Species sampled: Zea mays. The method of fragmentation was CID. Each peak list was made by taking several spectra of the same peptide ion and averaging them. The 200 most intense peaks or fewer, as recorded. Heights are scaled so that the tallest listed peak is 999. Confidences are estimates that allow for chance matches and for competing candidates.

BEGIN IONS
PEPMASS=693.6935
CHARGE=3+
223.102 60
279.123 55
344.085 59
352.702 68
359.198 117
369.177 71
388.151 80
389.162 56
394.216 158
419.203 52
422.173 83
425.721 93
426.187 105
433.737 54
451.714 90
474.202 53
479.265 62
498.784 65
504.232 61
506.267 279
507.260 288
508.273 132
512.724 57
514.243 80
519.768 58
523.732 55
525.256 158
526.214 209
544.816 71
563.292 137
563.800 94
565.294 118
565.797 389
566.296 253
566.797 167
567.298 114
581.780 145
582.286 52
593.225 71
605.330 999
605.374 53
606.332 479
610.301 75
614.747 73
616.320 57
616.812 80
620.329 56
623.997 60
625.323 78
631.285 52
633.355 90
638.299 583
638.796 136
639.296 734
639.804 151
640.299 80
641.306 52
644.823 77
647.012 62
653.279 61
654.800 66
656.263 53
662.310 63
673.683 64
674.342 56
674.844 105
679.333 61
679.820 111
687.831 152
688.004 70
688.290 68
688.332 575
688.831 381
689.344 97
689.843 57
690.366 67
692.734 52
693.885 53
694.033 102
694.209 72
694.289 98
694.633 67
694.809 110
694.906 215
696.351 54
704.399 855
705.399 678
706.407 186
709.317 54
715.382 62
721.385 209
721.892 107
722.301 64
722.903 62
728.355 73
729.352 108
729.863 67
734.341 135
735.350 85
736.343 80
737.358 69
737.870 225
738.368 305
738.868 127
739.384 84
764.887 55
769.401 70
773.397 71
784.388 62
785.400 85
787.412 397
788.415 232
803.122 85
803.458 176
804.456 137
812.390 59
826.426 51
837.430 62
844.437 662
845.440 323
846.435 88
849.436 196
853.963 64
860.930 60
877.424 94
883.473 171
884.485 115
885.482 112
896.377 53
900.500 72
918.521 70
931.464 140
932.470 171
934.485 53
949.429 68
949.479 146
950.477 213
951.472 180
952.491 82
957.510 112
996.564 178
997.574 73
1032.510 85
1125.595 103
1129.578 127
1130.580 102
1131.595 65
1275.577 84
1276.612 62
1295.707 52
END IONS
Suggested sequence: SYHHIPLTPDN(deam)VVVFPSR, 99%
Molecular formula: C96H143N25O27; Calculated monoisotopic mass: 2078.0585 Da
Fragment annotation:
y5	605.33
y6	704.40
internal PLTPDN(deam)	639.30
y6 13C	705.40
b5	638.30
b12++	688.33
y5 13C	606.33
b14++	787.41
y10++	565.80
b12++ 13C	688.83
b13++ 13C	738.37
y4	506.27
y10++ 13C	566.30
b13++	737.87
y13++	721.39
y6 13C2	706.41
y7	803.46
y10++ 13C2	566.80
b8	949.48
b8-H2O	931.46
y7 13C	804.46
y9-H2O++	508.27
b13++ 13C2	738.87
y3	359.20
y10++ 13C3	567.30
b12-NH3++	679.82
b13-NH3++	729.35
y13++ 13C	721.89
b12++ 13C2	689.34
b3	388.15
internal PLTPDN(deam) 13C	640.30
y11++ 13C	616.81
internal PDN(deam)VVV	625.32
a5	610.30
y8-H2O	900.50
y8	918.52
p-NH3+++	688.00
y14-NH3++	769.40
y6++	352.70
b13-NH3++ 13C	729.86
b11	1276.61
y15-H2O++	837.43
b12-H2O++	679.33
a2	223.10
b15++	860.93
b12++ 13C3	689.84
y11++	616.32
internal PLTPDN(deam) 13C2	641.31